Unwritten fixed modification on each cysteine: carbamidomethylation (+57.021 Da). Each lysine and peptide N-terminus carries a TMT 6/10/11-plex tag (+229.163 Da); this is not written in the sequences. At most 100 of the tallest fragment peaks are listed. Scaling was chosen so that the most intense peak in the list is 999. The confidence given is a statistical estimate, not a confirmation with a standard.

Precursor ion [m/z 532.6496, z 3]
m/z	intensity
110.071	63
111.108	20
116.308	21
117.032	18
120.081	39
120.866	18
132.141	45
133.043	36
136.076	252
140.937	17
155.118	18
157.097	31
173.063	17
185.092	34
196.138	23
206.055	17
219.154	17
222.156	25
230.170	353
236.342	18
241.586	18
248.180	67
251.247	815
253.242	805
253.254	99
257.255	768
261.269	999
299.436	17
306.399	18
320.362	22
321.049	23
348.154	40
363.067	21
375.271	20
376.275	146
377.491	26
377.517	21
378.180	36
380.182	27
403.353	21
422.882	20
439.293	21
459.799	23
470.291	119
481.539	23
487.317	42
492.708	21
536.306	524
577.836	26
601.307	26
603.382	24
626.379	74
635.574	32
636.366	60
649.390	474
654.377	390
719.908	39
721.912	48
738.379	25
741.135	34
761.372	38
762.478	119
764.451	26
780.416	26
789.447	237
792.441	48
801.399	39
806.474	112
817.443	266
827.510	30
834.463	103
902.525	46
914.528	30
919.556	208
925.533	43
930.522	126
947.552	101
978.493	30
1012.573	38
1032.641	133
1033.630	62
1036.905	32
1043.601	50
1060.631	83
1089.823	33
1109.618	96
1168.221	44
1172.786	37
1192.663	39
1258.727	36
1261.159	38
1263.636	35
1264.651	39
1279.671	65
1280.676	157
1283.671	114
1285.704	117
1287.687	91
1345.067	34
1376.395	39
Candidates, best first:
1. TRPSYILCK - 99%
Molecular formula: C66[13C]8H124N16[15N]2O18S | Mass error: -0.1 ppm | Bonds covered: 7 of 8 | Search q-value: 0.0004 | From protein: Transglutaminase-like domain-containing protein (MGAL_10B086807, A0A8B6H439) | Location: 402-410 | Protein's organism: Mytilus galloprovincialis | Precursor neutral mass: 1594.927 Da | Stretches of unproven order: T1-R2
Fragment matches: 133.043 (imm C(cam)), 136.076 (imm Y), 230.170 (cleaved tag), 348.154 (PSY internal), 376.275 (y1), 470.291 (b2-NH3), 487.317 (b2), 536.306 (y2), 649.390 (y3), 654.377 (b4-NH3), 762.478 (y4), 806.474 (a5), 817.443 (b5-NH3), 834.463 (b5), 919.556 (a6), 925.533 (y5), 930.522 (b6-NH3), 947.552 (b6), 1012.573 (y6), 1032.641 (a7), 1043.601 (b7-NH3), 1060.631 (b7), 1109.618 (y7)

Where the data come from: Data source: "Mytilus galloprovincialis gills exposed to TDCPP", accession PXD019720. Organism of origin: Mytilus galloprovincialis. Conditions of this sample: run type: fraction series; material: gills; mixed conditions: control, solvent control (acetone) and TDCPP 10 µg/L at 7 and 28 days; extract: high pH reversed-phase peptide fraction; fraction: fraction 8. The peptides result from digestion with trypsin. The mass spectrometer used for acquisition was LTQ Orbitrap Elite.